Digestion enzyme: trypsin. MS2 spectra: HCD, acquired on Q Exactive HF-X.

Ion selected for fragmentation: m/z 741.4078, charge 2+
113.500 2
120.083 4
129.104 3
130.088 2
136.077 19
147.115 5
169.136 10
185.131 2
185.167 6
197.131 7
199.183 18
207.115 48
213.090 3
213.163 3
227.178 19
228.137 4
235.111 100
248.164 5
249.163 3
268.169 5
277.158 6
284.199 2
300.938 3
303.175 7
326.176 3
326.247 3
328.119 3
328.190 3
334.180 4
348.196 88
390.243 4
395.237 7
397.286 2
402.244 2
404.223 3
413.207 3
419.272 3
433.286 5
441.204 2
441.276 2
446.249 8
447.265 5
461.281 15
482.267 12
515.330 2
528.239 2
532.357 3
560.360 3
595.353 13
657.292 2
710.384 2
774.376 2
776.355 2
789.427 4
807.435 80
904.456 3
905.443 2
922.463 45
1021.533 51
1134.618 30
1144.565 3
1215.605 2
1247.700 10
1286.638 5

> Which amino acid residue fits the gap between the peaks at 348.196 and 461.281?
Measured gap 113.085 versus residue mass 113.084: a match to leucine or isoleucine (L/I).

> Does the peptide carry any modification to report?
Negative.

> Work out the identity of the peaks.
147.115 (y1 +K); 248.164 (y2 +T); 395.237 (y3 +F); 482.267 (y4 +S); 595.353 (y5 +L); 710.384 (y6 +D); 807.435 (y7 +P); 404.223 (y7²⁺); 922.463 (y8 +D); 1021.533 (y9 +V); 1134.618 (y10 +L); 1247.700 (y11 +L); 235.111 (b2 +AY); 348.196 (b3 +L); 461.281 (b4 +L); 129.104 (y1-H2O); 130.088 (y1-NH3); 789.427 (y7-H2O); 904.456 (y8-H2O); 905.443 (y8-NH3); 207.115 (a2); 433.286 (a4); 185.167 (internal LV-CO); 199.183 (internal LL-CO); 213.090 (internal DP); 213.163 (internal LV); 227.178 (internal LL); 249.163 (internal YL-CO); 277.158 (internal YL); 326.176 (internal PDL); 326.247 (internal LLV); 328.119 (internal DPD); 328.190 (internal LVD); 390.243 (internal YLL); 413.207 (internal PDLS); 441.204 (internal DPDL); 441.276 (internal LLVD); 120.083 (imm. F); 136.077 (imm. Y)

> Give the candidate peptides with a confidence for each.
AYLLVDPDLSFTK [99%]

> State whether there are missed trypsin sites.
Count: 0.

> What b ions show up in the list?
b2, b3 and b4.

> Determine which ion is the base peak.
m/z: 235.111 | Ion: b2 | Description: the first 2 residues (AY), charge 1+

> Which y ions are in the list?
y1, y2, y3, y4, y5, y6, y7, y8, y9, y10 and y11.